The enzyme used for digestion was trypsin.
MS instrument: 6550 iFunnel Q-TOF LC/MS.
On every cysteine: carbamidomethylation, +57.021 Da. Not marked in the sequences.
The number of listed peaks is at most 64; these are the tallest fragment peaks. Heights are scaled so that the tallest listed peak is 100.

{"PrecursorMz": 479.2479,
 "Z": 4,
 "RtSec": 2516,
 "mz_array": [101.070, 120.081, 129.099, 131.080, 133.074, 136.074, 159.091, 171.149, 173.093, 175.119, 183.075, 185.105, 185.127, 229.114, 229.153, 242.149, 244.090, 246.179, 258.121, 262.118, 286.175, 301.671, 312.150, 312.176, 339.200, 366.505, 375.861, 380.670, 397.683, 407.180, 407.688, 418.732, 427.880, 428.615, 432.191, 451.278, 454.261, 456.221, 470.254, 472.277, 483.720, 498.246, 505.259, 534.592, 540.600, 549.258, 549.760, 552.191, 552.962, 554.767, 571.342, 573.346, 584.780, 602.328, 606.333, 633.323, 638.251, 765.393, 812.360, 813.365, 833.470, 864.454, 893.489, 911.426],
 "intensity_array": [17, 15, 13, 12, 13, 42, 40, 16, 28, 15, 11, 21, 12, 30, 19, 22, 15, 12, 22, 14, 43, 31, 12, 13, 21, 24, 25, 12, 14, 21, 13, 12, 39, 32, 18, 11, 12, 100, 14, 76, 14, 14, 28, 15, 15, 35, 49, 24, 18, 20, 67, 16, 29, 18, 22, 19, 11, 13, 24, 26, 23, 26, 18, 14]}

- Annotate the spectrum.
  456.22 -> y7²⁺ | 136.07 -> imm Y | 159.09 -> imm W | 427.88 -> y10³⁺ | 549.26 -> y8²⁺ | 584.78 -> y9²⁺ | 812.36 -> y6 | 366.51 -> y8³⁺ | 633.32 -> b5 | 101.07 -> imm Q | 175.12 -> y1 | 911.43 -> y7 | 397.68 -> y6-H2O²⁺ | 312.18 -> y2

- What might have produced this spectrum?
  YLQDLLAWVEENQHR
Confidence: fairly high
Probably co-isolated: FNVLQYVVPEVK, charge 3, m/z 478.94; its peaks: 246.18 -> y2 | 262.12 -> b2 | 472.28 -> y4 | 571.34 -> y5 | 602.33 -> b5 | 765.39 -> b6 | 833.47 -> y7 | 864.45 -> b7